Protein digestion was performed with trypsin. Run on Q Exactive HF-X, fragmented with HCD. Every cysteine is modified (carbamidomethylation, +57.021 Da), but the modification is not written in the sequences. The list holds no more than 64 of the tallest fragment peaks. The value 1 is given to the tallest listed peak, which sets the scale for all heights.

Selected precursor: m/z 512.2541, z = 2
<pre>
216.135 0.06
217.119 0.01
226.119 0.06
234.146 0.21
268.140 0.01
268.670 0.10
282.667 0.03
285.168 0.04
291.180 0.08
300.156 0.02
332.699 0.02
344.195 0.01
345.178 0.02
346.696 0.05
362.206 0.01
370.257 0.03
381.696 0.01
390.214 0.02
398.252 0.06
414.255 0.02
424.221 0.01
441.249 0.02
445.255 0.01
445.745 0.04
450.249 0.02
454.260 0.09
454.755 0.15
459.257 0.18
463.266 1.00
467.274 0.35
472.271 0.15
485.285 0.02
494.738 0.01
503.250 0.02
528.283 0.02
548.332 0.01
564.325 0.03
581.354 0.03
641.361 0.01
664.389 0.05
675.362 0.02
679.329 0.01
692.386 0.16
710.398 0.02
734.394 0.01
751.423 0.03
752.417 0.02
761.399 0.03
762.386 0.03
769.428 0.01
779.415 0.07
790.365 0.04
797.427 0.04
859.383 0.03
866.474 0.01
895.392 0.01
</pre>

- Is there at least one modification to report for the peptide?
  Yes, the peptide is modified: phosphorylation on S4.

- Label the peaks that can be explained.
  {"234.146": "y2", "362.206": "y3", "459.257": "y4", "285.168": "b2", "398.252": "b3", "790.365": "b6", "216.135": "y2-H2O", "217.119": "y2-NH3", "344.195": "y3-H2O", "345.178": "y3-NH3", "441.249": "y4-H2O", "528.283": "y5-H3PO4", "641.361": "y6-H3PO4", "769.428": "y7-H3PO4", "268.140": "b2-NH3", "467.274": "b4-H3PO4", "564.325": "b5-H3PO4", "282.667": "b5-H3PO4 2+", "692.386": "b6-H3PO4", "346.696": "b6-H3PO4 2+", "779.415": "b7-H3PO4", "859.383": "b7-H2O", "390.214": "b7-H3PO4 2+", "370.257": "a3", "463.266": "precursor-H3PO4 2+", "503.250": "precursor-H2O 2+", "226.119": "internal-PQ"}

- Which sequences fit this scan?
  1) RQLS[+79.9663]PQSK	confident

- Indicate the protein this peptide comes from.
  Zinc finger CCCH domain-containing protein 18 (ZC3H18, Q86VM9), residues 890 to 897.

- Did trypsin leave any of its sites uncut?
  Cleavage did not occur after R1; the total is 1.

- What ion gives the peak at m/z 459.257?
  The signal at m/z 459.257 is annotated y4: the last 4 residues (PQSK), charge 1+.

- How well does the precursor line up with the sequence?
  Expected m/z 512.2528; deviation +2.6 ppm.